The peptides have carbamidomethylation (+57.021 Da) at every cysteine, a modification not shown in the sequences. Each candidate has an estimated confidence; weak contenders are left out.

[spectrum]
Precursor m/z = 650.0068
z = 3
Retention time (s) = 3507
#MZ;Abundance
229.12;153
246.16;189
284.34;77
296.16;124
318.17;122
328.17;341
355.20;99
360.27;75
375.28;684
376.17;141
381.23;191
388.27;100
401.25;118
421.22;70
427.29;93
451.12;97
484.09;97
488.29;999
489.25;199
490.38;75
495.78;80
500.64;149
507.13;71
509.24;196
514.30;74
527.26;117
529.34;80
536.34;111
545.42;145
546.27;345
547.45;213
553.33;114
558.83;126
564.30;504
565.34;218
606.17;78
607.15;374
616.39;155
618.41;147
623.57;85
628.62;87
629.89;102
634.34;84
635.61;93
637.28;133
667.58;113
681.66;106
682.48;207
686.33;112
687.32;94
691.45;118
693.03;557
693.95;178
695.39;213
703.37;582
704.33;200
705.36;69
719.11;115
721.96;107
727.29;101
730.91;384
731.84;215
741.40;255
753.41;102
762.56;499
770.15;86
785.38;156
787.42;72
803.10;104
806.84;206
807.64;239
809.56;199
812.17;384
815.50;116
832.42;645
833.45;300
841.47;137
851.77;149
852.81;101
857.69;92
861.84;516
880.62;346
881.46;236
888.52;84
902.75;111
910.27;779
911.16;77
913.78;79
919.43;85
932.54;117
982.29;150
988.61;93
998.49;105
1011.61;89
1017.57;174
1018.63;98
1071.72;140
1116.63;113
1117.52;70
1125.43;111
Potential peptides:
- TSFDLPEKVVESQIEAR, 99%
Elemental formula: C85H138N22O30
Calculated mass: 1946.9949 Da
Mass error: +1.9 ppm
Explained intensity: 43%
Backbone bonds with an ion: 11 of 16
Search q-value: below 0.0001
Taxon: Cutibacterium granulosum
Observed mass: 1946.999 Da
Order taken from the database: T1-S2, P6-V9, A16-R17
Peaks accounted for: y2-NH3 229.12, y2 246.16, b3-H2O 318.17, y3 375.28, y3 iso1 376.17, b4 451.12, y4 488.29, y4 iso1 489.25, b9 2+ 509.24, b5-H2O 546.27, b10 2+ 558.83, b5 564.30, b5 iso1 565.34, y5 616.39, b11 2+ 623.57, y6-NH3 686.33, y12 2+ 693.03, y6 703.37, y6 iso1 704.33, b13 2+ 730.91, b14 2+ 787.42, y14 2+ 806.84, y7 832.42, y7 iso1 833.45, y15 2+ 880.62, b9 1017.57, b9 iso1 1018.63, b10 1116.63, b10 iso1 1117.52

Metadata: The sample was taken from Cutibacterium granulosum DSM 20700. Protein cleavage by trypsin. Spectra from Orbitrap Fusion Lumos, fragmentation method CID. Fragment tolerance: 0.5 m/z.